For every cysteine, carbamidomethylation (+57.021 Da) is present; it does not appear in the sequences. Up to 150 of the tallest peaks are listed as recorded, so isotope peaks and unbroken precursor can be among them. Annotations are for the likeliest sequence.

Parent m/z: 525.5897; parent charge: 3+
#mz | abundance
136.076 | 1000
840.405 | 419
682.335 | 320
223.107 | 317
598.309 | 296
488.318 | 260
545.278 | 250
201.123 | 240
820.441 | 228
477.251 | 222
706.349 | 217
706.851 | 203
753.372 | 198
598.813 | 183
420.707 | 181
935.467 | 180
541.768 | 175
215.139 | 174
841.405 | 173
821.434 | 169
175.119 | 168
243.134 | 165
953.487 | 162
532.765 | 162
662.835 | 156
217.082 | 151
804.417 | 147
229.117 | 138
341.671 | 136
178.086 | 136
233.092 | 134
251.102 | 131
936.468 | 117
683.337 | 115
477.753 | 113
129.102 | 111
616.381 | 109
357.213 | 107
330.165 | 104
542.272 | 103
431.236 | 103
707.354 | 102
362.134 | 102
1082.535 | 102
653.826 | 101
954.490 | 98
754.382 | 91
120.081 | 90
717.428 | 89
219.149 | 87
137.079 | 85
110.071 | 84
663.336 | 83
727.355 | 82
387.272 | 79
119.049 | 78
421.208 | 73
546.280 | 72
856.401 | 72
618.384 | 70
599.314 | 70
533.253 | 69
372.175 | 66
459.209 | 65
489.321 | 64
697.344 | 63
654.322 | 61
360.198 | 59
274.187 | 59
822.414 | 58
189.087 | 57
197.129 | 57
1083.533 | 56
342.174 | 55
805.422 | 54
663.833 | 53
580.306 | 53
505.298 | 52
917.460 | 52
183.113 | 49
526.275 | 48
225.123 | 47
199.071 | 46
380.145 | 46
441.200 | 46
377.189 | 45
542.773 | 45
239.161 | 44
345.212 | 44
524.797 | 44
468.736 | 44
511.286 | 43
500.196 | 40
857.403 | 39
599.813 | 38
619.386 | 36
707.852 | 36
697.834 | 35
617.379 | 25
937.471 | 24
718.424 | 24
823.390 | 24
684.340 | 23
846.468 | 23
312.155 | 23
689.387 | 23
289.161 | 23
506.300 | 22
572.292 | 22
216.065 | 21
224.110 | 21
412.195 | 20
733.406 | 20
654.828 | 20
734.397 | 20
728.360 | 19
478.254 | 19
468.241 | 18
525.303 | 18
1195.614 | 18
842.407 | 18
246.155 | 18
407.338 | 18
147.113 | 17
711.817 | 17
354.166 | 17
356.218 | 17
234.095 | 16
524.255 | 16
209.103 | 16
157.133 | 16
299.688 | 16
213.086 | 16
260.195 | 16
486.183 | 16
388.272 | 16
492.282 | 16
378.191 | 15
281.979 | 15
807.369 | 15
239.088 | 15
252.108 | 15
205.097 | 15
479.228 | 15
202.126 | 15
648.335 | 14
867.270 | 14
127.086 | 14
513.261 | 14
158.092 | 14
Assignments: y1 +R at 175.119, y2 +N at 289.161, y3 +A at 360.198, y4 +A at 431.236, y5 +N at 545.278, y6 +H at 682.335, y6^2+ at 341.671, y7 +A at 753.372, y7^2+ at 377.189, y8 +S at 840.405, y8^2+ at 420.707, y9 +L at 953.487, y9^2+ at 477.251, y10 +E at 1082.535, y10^2+ at 541.768, y11 +L at 1195.614, y11^2+ at 598.309, y12^2+ +E at 662.835, y13^2+ +S at 706.349, b2 +YS at 251.102, b3 +E at 380.145, y1-NH3 at 158.092, y8-NH3^2+ at 412.195, y9-H2O^2+ at 468.241, y9-NH3^2+ at 468.736, y10-H2O^2+ at 532.765, y10-NH3^2+ at 533.253, y12-H2O^2+ at 653.826, y13-H2O^2+ at 697.344, y13-NH3^2+ at 697.834, b2-H2O at 233.092, b3-H2O at 362.134, a2 at 223.107, internal-LS-H2O at 183.113, internal-SE-CO at 189.087, internal-SE-H2O at 199.071, internal-LS at 201.123, internal-AH at 209.103, internal-EL-CO at 215.139, internal-SE at 217.082, internal-EL-H2O at 225.123, internal-EL at 243.134, internal-HN at 252.108, internal-SEL-H2O at 312.155, internal-SEL at 330.165, internal-ELE-H2O at 354.166, internal-LEL at 356.218, internal-ELE at 372.175, internal-SELE at 459.209, imm(H) at 110.071, imm(Y) at 136.076, imm(Y) iso1 at 137.079, internal-LS iso1 at 202.126, a2 iso1 at 224.110, b2-H2O iso1 at 234.095, y6^2+ iso1 at 342.174, y8^2+ iso1 at 421.208, y9^2+ iso1 at 477.753, y9^2+ iso2 at 478.254, y10^2+ iso1 at 542.272, y10^2+ iso2 at 542.773, y5 iso1 at 546.280, y11^2+ iso1 at 598.813, y11^2+ iso2 at 599.314, y11^2+ iso3 at 599.813, y12-H2O^2+ iso1 at 654.322, y12-H2O^2+ iso2 at 654.828, y12^2+ iso1 at 663.336, y12^2+ iso2 at 663.833, y6 iso1 at 683.337, y6 iso2 at 684.340, y13^2+ iso1 at 706.851, y13^2+ iso2 at 707.354, y13^2+ iso3 at 707.852, y7 iso1 at 754.382, y8 iso1 at 841.405, y8 iso2 at 842.407, y9 iso1 at 954.490, y10 iso1 at 1083.533
Call: YSELELSAHNAANR
Conf.: almost certain
Competing matches: nothing close
PTMs: none
Precursor error: -0.8 ppm
Explained intensity: 70%
Backbone bonds with an ion: 13 of 13

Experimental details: The sample was sourced from Homo sapiens. Note that fragmentation was by HCD.